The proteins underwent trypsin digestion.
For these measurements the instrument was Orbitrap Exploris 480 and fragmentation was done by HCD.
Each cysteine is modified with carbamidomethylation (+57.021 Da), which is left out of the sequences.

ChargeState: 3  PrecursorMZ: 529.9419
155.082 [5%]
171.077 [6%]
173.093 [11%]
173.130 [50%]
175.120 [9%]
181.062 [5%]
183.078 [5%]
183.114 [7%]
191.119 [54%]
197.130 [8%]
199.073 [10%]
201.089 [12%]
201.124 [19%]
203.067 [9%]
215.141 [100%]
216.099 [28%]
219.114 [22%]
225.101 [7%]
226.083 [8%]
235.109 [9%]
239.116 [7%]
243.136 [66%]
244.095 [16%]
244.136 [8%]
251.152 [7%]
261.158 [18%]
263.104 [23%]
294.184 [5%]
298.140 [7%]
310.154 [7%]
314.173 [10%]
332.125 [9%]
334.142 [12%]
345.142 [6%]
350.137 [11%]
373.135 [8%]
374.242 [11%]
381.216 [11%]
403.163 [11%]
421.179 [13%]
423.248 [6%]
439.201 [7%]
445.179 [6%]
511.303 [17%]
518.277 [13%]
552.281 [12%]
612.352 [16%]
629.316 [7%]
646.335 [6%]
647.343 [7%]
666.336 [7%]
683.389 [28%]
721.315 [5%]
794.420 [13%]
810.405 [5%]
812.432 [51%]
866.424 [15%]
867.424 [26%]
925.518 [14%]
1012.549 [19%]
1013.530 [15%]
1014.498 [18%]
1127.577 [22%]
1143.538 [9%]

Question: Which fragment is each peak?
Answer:
- 261.158: y2
- 374.242: y3
- 511.303: y4
- 612.352: y5
- 683.389: y6
- 812.432: y7
- 925.518: y8
- 1012.549: y9
- 1127.577: y10
- 243.136: b2
- 314.173: b3
- 794.420: y7-H2O
- 629.316: y11-NH3 2+
- 215.141: a2
- 310.154: int ATH
- 332.125: int FDS-H2O
- 334.142: int AFD
- 350.137: int FDS

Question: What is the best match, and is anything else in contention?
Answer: LEAFDSIEATHLNK
Match probability: 0.99
Competing matches: nothing close

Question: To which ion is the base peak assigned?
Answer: What appears at m/z 215.141 is a2, namely the first 2 residues (LE), charge 1+, minus CO.

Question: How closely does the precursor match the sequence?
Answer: The mass error is +6.2 ppm, as the calculated m/z is 529.9386.